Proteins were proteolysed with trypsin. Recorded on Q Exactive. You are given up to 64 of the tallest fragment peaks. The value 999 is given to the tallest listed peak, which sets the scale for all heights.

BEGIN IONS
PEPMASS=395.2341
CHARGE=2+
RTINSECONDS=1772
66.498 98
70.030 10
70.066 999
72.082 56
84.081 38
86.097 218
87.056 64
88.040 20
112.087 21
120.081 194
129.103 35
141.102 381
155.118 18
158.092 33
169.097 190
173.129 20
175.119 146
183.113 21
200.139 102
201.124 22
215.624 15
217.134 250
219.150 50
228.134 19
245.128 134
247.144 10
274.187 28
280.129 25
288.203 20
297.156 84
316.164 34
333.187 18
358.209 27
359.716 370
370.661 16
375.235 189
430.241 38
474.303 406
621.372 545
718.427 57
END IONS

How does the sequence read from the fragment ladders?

At charge 2+, a precursor m/z of 395.2341 gives a neutral mass of 788.454 Da.

Stepping through the y ions from the C-terminus, beginning from water plus a proton (19.018):
y1 175.119: +156.101 = R
y2 288.203: +113.084 = L/I
y3 375.235: +87.032 = S
y4 474.303: +99.068 = V
y5 621.372: +147.069 = F
y6 718.427: +97.055 = P
Between the last y ion and the whole peptide (MH+): 71.03 = A

b ions: N-terminus first, starting mass one proton (1.007):
b2 169.097: +168.090 = tentatively A + P, order unknown
b3 316.164: +147.067 = F

We match the spectrum to APFVSIR, calculated mass 788.454 Da. The steps do not tell L from I, so the letters chosen there are not shown by the ladders.

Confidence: 0.99
Annotated peaks: [(175.12, "y1"), (288.20, "y2"), (375.24, "y3"), (474.30, "y4"), (621.37, "y5"), (718.43, "y6"), (359.72, "y6++"), (169.10, "b2"), (316.16, "b3"), (158.09, "y1-NH3"), (358.21, "y3-NH3"), (141.10, "a2"), (173.13, "SI-CO internal"), (183.11, "SI-H2O internal"), (201.12, "SI internal"), (217.13, "PF-CO internal"), (219.15, "FV-CO internal"), (245.13, "PF internal"), (247.14, "FV internal"), (70.07, "immonium P"), (72.08, "immonium V"), (86.10, "immonium L/I"), (112.09, "immonium R-NH3"), (120.08, "immonium F")]